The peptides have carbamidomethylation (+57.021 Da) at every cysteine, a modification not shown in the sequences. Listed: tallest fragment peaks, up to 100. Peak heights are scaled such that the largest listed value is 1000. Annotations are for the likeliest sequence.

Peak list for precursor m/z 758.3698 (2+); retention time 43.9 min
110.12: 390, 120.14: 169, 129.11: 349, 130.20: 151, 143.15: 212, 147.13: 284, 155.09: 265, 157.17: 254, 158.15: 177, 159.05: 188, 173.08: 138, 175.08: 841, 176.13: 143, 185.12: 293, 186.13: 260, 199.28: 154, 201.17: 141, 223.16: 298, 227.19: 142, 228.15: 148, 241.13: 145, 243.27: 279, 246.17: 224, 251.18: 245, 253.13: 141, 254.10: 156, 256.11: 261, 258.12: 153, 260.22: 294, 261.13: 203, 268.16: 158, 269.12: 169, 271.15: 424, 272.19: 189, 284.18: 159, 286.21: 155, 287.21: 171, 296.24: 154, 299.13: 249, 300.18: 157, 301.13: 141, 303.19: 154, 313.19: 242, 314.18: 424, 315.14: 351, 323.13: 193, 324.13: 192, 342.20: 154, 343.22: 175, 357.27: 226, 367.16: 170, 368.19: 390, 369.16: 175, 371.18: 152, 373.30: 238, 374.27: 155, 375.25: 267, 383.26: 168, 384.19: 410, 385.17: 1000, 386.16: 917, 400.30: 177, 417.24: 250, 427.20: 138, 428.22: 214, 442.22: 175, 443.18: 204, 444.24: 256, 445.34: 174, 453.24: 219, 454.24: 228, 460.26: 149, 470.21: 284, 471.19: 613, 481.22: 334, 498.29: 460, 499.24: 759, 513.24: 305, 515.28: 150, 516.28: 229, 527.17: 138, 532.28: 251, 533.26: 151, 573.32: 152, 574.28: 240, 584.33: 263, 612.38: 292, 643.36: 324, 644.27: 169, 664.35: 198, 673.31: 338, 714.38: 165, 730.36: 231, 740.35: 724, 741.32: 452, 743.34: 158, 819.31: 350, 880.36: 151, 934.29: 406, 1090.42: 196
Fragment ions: 175.08 -> y1, 934.29 -> y8, 819.31 -> y7, 673.31 -> y13^2+, 532.28 -> y4, 417.24 -> y3, 143.15 -> a2, 1090.42 -> y10, 268.16 -> b3
Proposed peptide: AVPGTGVDTADDLER
Certainty: probable, 90%
Mods: none | Elemental formula: C62H102N18O26 | Calculated mass: 1514.7213 Da | Explained intensity: 12% | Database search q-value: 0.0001 | Neutral mass: 1514.725 Da

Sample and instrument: Source organism: Salmonella phage SPN3US. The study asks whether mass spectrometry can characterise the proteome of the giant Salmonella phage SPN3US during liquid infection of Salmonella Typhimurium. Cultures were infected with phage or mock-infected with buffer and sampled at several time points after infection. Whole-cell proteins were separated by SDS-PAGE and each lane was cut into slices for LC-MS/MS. The sample: material: cells; medium: M9CA medium with glucose. The proteins had been digested by trypsin. Acquisition instrument: Orbitrap Fusion Lumos. The fragment scans are low resolution (about ±0.5 m/z).